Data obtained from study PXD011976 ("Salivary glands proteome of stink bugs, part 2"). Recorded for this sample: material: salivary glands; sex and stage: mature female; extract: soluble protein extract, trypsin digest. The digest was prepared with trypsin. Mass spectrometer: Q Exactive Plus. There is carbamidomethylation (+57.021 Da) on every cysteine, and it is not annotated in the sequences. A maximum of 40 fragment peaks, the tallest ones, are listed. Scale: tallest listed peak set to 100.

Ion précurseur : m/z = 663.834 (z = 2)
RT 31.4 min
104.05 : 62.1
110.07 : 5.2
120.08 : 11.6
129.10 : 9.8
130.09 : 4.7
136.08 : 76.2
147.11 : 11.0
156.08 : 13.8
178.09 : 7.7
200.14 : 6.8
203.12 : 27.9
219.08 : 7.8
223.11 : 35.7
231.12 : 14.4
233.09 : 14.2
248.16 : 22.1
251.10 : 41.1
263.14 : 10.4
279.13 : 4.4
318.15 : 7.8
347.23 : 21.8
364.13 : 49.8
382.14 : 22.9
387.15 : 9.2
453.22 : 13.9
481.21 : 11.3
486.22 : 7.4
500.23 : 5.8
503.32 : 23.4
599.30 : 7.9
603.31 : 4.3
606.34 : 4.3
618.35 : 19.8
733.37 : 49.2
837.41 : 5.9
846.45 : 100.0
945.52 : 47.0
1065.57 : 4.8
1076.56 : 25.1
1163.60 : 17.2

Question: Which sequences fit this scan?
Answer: YSMVIDDGVVTK, probability 99%

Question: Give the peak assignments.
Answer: Imm-M = 104.05, y1-H2O = 129.10, y1-NH3 = 130.09, Imm-Y = 136.08, y1 = 147.11, internal MV-CO = 203.12, internal SM = 219.08, a2 = 223.11, internal MV = 231.12, b2-H2O = 233.09, y2 = 248.16, b2 = 251.10, internal SMV = 318.15, y3 = 347.23, b3-H2O = 364.13, b3 = 382.14, internal DDGV = 387.15, a4 = 453.22, b4 = 481.21, y5 = 503.32, y6 = 618.35, y7 = 733.37, y8 = 846.45, y9 = 945.52, y10 = 1076.56, y11 = 1163.60

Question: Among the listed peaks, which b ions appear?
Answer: b2, b3 and b4.

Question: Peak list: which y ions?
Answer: y1, y2, y3, y5, y6, y7, y8, y9, y10 and y11.

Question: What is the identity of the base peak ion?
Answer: The ion y8 gives the peak at m/z 846.45; it corresponds to the last 8 residues (IDDGVVTK), charge 1+.

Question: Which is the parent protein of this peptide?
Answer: Peroxiredoxin-5 (NEZAVI_LOCUS15772, A0A9P0HV44), residues 152 to 163.